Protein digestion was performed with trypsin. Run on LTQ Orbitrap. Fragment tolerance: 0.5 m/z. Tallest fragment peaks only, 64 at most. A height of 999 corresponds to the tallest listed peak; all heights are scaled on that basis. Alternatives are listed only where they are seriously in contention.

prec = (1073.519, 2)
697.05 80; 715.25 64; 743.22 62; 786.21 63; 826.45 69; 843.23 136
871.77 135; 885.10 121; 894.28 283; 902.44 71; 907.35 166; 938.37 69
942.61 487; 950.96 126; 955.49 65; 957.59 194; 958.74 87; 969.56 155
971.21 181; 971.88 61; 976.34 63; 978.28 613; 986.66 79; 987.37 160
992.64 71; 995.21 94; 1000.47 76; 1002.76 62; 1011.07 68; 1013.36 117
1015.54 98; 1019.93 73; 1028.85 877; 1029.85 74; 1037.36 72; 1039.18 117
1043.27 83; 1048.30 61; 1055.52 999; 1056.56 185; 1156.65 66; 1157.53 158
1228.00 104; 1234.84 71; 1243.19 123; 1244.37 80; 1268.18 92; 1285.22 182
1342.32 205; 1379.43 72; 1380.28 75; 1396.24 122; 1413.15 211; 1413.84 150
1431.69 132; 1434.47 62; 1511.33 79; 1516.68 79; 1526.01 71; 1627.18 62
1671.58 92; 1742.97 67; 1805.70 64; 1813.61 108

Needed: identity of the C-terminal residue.
That is alanine (A).

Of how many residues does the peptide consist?
21 residues long.

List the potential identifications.
1. NLIC(cam)TLQQGSQVAEEAAAATA: 99%

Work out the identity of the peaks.
b12 = 1342.32, b8 = 971.21, b7 = 843.23, y15 = 1431.69, b11 = 1243.19, y11-H2O = 1013.36, b17 = 1813.61, b15 = 1671.58, b6-H2O = 697.05, b11 iso1 = 1244.37, a9 = 1000.47, y18 = 1805.70, y9-H2O = 786.21

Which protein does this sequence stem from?
Glycine cleavage system P protein (OsJ_03218, A2ZX46), residues 1015 to 1035; number of other genes with the same peptide: 7.

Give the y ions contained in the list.
y15 and y18.